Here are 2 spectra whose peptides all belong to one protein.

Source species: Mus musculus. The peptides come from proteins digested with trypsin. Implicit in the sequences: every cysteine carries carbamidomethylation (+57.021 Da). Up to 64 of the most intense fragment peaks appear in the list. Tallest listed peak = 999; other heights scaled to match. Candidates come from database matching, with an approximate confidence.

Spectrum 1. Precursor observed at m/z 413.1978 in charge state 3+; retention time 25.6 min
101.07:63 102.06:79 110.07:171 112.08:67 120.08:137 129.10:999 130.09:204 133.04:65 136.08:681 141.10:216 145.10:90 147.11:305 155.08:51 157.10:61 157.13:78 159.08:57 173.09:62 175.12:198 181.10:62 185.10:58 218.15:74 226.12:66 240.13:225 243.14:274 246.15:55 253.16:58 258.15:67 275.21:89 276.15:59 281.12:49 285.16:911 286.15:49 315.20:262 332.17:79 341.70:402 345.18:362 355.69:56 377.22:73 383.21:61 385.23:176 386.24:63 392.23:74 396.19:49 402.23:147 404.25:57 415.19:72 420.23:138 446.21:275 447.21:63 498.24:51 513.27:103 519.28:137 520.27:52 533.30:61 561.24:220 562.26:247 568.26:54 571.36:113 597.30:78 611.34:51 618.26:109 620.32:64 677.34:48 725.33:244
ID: [Formyl]-RFNDGTDEKK
Confidence in the match: strong
Next best: none found
Fragment ions: [(102.06, "Imm-E"), (120.08, "Imm-F"), (129.10, "y1-H2O"), (130.09, "y1-NH3"), (147.11, "y1"), (185.10, "b1"), (275.21, "y2"), (281.12, "b4 2+"), (332.17, "b2"), (386.24, "y3-H2O"), (404.25, "y3"), (446.21, "b3"), (519.28, "y4"), (561.24, "b4"), (618.26, "b5"), (620.32, "y5"), (677.34, "y6")]

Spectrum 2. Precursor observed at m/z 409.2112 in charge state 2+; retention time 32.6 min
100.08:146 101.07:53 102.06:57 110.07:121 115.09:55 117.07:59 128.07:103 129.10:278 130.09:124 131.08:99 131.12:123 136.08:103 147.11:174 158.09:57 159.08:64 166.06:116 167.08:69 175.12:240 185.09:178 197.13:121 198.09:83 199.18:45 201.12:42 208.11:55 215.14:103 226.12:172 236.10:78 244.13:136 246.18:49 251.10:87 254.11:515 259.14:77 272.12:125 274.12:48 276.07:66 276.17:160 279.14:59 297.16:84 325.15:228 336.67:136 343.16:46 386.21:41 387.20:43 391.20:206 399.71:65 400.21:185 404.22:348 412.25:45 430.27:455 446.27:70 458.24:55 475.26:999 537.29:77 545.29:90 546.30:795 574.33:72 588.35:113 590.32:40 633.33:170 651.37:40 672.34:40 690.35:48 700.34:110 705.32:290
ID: [Formyl]-VGSAAQTR
Confidence in the match: strong
Next best: none found
Fragment ions: [(100.08, "a1"), (101.07, "Imm-Q"), (128.07, "b1"), (131.08, "internal SA-CO"), (158.09, "y1-NH3"), (159.08, "internal SA"), (167.08, "b2-H2O"), (175.12, "y1"), (185.09, "b2"), (244.13, "a3"), (254.11, "b3-H2O"), (259.14, "y2-NH3"), (272.12, "b3"), (276.17, "y2"), (325.15, "b4-H2O"), (336.67, "y7-H2O 2+"), (343.16, "b4"), (386.21, "y3-H2O"), (387.20, "y3-NH3"), (400.21, "precursor-H2O 2+"), (404.22, "y3"), (458.24, "y4-NH3"), (475.26, "y4"), (546.30, "y5"), (633.33, "y6"), (672.34, "y7-H2O"), (690.35, "y7")]

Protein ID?
ATP synthase F(1) complex subunit alpha, mitochondrial (Atp5f1a, Q03265).

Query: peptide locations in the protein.
RFNDGTDEKK (231-240), VGSAAQTR (417-424).

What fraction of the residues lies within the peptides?
Of 553 residues, they cover 18 (3%).